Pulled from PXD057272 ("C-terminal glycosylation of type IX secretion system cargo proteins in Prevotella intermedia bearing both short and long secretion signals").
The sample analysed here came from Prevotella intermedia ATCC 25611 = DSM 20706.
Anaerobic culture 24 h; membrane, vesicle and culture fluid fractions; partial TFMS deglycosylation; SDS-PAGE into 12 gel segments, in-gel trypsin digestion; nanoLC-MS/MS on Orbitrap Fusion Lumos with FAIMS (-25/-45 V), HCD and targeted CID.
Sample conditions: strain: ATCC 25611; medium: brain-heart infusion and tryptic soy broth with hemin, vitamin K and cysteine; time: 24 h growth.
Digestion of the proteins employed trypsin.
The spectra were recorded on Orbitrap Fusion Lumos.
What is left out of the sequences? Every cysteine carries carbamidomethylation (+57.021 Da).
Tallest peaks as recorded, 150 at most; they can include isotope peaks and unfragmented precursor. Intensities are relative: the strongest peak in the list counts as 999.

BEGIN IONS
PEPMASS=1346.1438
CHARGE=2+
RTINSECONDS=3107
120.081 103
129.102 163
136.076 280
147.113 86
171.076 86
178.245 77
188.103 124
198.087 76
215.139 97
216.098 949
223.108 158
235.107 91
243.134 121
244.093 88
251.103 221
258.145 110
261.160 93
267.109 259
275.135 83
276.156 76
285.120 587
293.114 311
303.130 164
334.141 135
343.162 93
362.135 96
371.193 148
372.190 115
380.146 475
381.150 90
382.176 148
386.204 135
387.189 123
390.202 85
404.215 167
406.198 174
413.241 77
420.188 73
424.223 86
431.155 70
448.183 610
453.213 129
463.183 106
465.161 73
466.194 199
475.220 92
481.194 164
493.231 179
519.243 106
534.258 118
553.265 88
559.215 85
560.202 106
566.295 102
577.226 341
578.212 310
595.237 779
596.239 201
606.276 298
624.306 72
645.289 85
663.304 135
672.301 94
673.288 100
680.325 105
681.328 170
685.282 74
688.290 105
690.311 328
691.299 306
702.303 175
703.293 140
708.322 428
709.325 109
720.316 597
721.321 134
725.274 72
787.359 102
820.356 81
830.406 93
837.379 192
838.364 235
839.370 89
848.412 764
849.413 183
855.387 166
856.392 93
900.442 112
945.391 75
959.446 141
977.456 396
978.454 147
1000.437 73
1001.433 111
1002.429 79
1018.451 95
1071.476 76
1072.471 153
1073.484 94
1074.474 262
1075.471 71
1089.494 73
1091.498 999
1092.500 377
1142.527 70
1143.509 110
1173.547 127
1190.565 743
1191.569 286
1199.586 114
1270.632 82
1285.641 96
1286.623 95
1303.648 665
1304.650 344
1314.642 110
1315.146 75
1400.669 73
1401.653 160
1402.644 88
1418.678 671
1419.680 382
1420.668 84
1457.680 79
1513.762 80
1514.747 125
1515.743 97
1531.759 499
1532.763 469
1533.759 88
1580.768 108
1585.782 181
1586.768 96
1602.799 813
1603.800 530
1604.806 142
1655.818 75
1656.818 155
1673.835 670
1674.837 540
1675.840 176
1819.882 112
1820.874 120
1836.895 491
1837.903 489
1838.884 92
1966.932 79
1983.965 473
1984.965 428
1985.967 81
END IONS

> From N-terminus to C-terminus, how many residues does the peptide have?
The peptide is 23 residues long.

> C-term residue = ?
The residue is lysine (K).

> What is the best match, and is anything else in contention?
NTSYEIFYAALDIVNEKNSDQEK
Match confidence: 0.99

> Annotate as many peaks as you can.
1091.498: y9, 216.098: b2, 1602.799: y14, 595.237: b5, 848.412: y7, 1190.565: y10, 1418.678: y12, 1673.835: y15, 1303.648: y11, 448.183: b4-H2O, 720.316: y6, 285.120: b3-H2O, 1674.837: y15 isotope, 1603.800: y14 isotope, 1531.759: y13, 1836.895: y16, 1837.903: y16 isotope, 380.146: int(SYE), 1983.965: y17, 1532.763: y13 isotope, 708.322: b6, 1984.965: y17 isotope, 977.456: y8, 1419.680: y12 isotope, 1092.500: y9 isotope, 1304.650: y11 isotope, 577.226: b5-H2O, 690.311: b6-H2O, 293.114: int(YE), 578.212: b5-NH3, 691.299: b6-NH3, 606.276: y5, 1191.569: y10 isotope, 136.076: immonium Y, 1074.474: y9-NH3, 838.364: b7-NH3, 251.103: int(SY), 596.239: b5 isotope, 466.194: b4, 837.379: b7-H2O, 849.413: y7 isotope, 1585.782: y14-NH3, 493.231: int(SYEI), 1675.840: y15 2nd isotope, 702.303: y6-H2O, 406.198: int(YEI), 404.215: y3, 855.387: b7, 303.130: b3, 481.194: int(TSYE), 129.102: y1-H2O, 1401.653: y12-NH3, 223.108: int(SY-CO), 1656.818: y15-NH3, 1072.471: b9-NH3, 371.193: int(AALD), 382.176: int(FYA), 978.454: y8 isotope, 1604.806: y14 2nd isotope, 959.446: y8-H2O, 703.293: y6-NH3, 386.204: y3-H2O, 721.321: y6 isotope, 453.213: int(FYAA), 1173.547: y10-NH3, 1514.747: y13-NH3, 188.103: a2, 387.189: y3-NH3, 243.134: int(EI), 1820.874: y16-NH3 isotope, 372.190: int(NEK), 1819.882: y16-NH3, 1001.433: b8-NH3, 1143.509: b10-NH3, 258.145: y2-H2O, 709.325: b6 isotope, 519.243: y4, 680.325: a6, 120.081: immonium F, 1515.743: y13-NH3 isotope, 215.139: int(EI-CO), 362.135: int(SYE-H2O), 1285.641: y11-H2O, 1018.451: b8, 1286.623: y11-NH3, 1073.484: b9-NH3 isotope, 343.162: int(VNE), 830.406: y7-H2O, 261.160: int(IF), 856.392: b7 isotope, 235.107: int(YA), 381.150: int(SYE) isotope, 839.370: b7-NH3 isotope, 1533.759: y13 2nd isotope, 244.093: int(NE), 553.265: int(YEIF), 147.113: y1, 424.223: int(IFY), 390.202: int(EIF), 275.135: a3, 1985.967: y17 2nd isotope, 1513.762: y13-H2O, 1002.429: b8-NH3 isotope, 1966.932: y17-NH3, 413.241: int(ALDI), 198.087: b2-H2O, 1071.476: b9-H2O, 276.156: y2, 1655.818: y15-H2O, 1000.437: b8-H2O, 1089.494: b9, 1400.669: y12-H2O, 1075.471: y9-NH3 isotope, 1142.527: b10-H2O

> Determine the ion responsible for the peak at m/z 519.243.
m/z: 519.243 | Ion: y4 | Description: the last 4 residues (DQEK), charge 1+

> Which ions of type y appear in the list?
y1, y2, y3, y4, y5, y6, y7, y8, y9, y10, y11, y12, y13, y14, y15, y16 and y17.

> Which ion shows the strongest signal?
Ion y9 is the peak at m/z 1091.498: the last 9 residues (NEKNSDQEK), charge 1+.